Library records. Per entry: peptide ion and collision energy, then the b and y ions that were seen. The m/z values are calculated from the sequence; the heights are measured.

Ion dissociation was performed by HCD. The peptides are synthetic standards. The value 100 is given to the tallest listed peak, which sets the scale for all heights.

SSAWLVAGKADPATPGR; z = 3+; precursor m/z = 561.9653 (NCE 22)
165.100,1 (y3++); 175.071,6 (b2)
175.119,2 (y1); 246.108,5 (b3)
299.669,33 (y6++); 329.193,9 (y3)
357.182,3 (y7++); 430.241,9 (y4)
432.188,18 (b4); 456.749,3 (y9++)
485.259,23 (y10++); 486.269,5 (b10++)
520.778,48 (y11++); 543.783,11 (b11++)
545.272,22 (b5); 570.312,100 (y12++)
592.309,3 (b12++); 598.331,31 (y6)
626.854,80 (y13++); 644.340,9 (b6)
713.358,5 (y7); 715.377,5 (b7)
719.894,33 (y14++); 755.412,18 (y15++)
784.395,4 (y8); 798.928,2 (y16++)
971.531,2 (b10); 1086.558,11 (b11)

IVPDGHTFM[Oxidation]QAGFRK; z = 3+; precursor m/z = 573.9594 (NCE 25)
147.113,4 (y1); 213.160,15 (b2)
427.221,1 (y7++); 507.304,2 (y4)
578.341,1 (y5); 619.809,1 (y10++)
648.319,9 (y11++); 705.833,4 (y12++)
706.399,1 (y6); 754.359,100 (y13++)
787.383,1 (b14++); 803.893,1 (y14++)
1000.503,1 (y8); 1101.551,1 (y9)

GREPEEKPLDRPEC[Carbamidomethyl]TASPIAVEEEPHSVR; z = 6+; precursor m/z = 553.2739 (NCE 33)
175.119,32 (y1); 249.643,10 (y4++)
274.187,4 (y2); 298.169,26 (y5++)
343.172,5 (b3); 361.219,24 (y3)
427.212,12 (y7++); 440.225,4 (b4)
454.905,8 (y12+++); 462.233,8 (b8++)
491.733,40 (y8++); 498.278,13 (y4)
511.927,6 (b13+++); 518.775,5 (b9++)
541.267,39 (y9++); 541.278,39 (y15+++)
565.270,13 (b14+++); 569.268,23 (b5)
576.786,45 (y10++); 595.331,100 (y5)
598.953,40 (b15+++); 622.632,45 (b16+++)
633.328,6 (y11++); 651.643,81 (b17+++)
683.993,11 (b18+++); 698.310,32 (b6)
724.374,23 (y6); 725.370,13 (y13++)
760.362,5 (y20+++); 767.386,5 (b13++)
826.405,18 (b7); 853.416,28 (y7)
897.926,10 (b15++); 933.444,15 (b16++)
976.960,12 (b17++); 982.459,30 (y8)

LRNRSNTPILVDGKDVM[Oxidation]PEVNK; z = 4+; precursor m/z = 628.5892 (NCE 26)
147.113,25 (y1); 261.156,13 (y2)
360.224,6 (y3); 421.733,7 (b7++)
526.802,10 (b9++); 560.644,30 (b15+++)
566.787,36 (y10++); 583.344,18 (b10++)
586.320,38 (y5); 590.982,10 (y16+++)
593.667,14 (b16+++); 628.996,100 (y17+++)
632.878,23 (b11++); 642.679,14 (b17+++)
690.391,97 (b12++); 718.044,18 (b19+++)
718.902,18 (b13++); 730.377,6 (y13++)
733.355,11 (y6); 751.067,24 (b20+++)
782.950,13 (b14++); 789.081,8 (b21+++)
832.423,10 (y7); 840.463,8 (b15++)
947.450,10 (y8)

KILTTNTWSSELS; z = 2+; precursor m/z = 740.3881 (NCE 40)
106.050,27 (y1); 219.134,100 (y2)
242.186,19 (b2); 355.270,44 (b3)
386.732,13 (b7++); 456.318,20 (b4)
557.366,15 (b5); 671.409,25 (b6)
772.456,83 (b7); 958.536,20 (b8)
1132.600,7 (b10)

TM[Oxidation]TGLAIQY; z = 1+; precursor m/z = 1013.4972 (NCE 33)
182.081,5 (y1); 249.090,100 (b2)
310.140,28 (y2); 350.138,27 (b3)
407.159,78 (b4); 423.224,8 (y3)
520.244,61 (b5); 591.281,78 (b6)
607.345,6 (y5); 704.365,24 (b7)

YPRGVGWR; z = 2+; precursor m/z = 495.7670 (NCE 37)
175.119,100 (y1); 261.123,4 (b2)
361.198,4 (y2); 365.709,18 (y6++)
414.235,49 (y7++); 417.224,14 (b3)
418.220,18 (y3); 474.246,4 (b4)
517.288,12 (y4); 573.314,10 (b5)
574.310,92 (y5); 630.336,39 (b6)
730.411,3 (y6); 816.415,20 (b7)
827.464,2 (y7)

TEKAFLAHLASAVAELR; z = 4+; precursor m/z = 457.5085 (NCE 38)
144.605,1 (y2++); 175.119,35 (y1)
231.098,12 (b2); 244.645,2 (y4++)
288.203,75 (y2); 294.179,1 (y5++)
359.193,3 (b3); 381.213,1 (b7++)
414.228,1 (b12+++); 417.246,39 (y3)
430.230,8 (b4); 449.743,40 (b8++)
488.283,100 (y4); 490.281,3 (y14+++)
506.285,12 (b9++); 533.804,1 (y10++)
541.803,7 (b10++); 577.298,4 (b5)
585.319,4 (b11++); 587.351,7 (y5)
620.838,1 (b12++); 658.388,1 (y6)
670.372,1 (b13++); 690.382,3 (b6)
745.420,1 (y7); 761.419,18 (b7)
816.457,1 (y8); 898.478,6 (b8)
1011.562,1 (b9); 1082.599,1 (b10)
1169.631,1 (b11); 1240.668,1 (b12)